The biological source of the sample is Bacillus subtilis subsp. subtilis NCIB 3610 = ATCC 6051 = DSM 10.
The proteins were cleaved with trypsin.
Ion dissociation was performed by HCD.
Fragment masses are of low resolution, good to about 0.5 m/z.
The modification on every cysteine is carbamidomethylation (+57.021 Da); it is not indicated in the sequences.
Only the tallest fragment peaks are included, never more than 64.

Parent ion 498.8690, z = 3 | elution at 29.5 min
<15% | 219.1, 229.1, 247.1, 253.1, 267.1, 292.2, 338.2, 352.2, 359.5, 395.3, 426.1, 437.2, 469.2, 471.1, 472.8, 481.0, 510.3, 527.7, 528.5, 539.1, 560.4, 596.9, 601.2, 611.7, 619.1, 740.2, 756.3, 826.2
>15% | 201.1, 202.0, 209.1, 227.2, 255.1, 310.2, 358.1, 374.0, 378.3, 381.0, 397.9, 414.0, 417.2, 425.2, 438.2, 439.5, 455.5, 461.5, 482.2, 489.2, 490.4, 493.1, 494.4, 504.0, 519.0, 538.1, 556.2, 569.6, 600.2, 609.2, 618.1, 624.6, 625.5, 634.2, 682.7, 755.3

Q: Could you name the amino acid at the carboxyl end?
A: It is histidine (H).

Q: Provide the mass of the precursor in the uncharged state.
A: The expression (m/z − 1.00728) × 3 evaluates to 1493.585 Da.

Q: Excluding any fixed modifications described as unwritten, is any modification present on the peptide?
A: None to report.

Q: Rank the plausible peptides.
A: MDGHDIAHEMMAH [0.99]

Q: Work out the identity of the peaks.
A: y2-H2O = 209.1; a2 = 219.1; y2 = 227.2; b2 = 247.1; y3 = 358.1; y6++ = 378.3; y7++ = 414.0; y11+++ = 417.2; b8++ = 439.5; y12+++ = 455.5; y4-H2O = 471.1; y4 = 489.2; parent-H2O+++ = 493.1; b9++ = 504.0; y9++ = 527.7; b5-H2O = 538.1; b5 = 556.2; b10++ = 569.6; y5 = 618.1; y5 isotope = 619.1; y12++ = 682.7; b7 = 740.2; y6 = 755.3; y7 = 826.2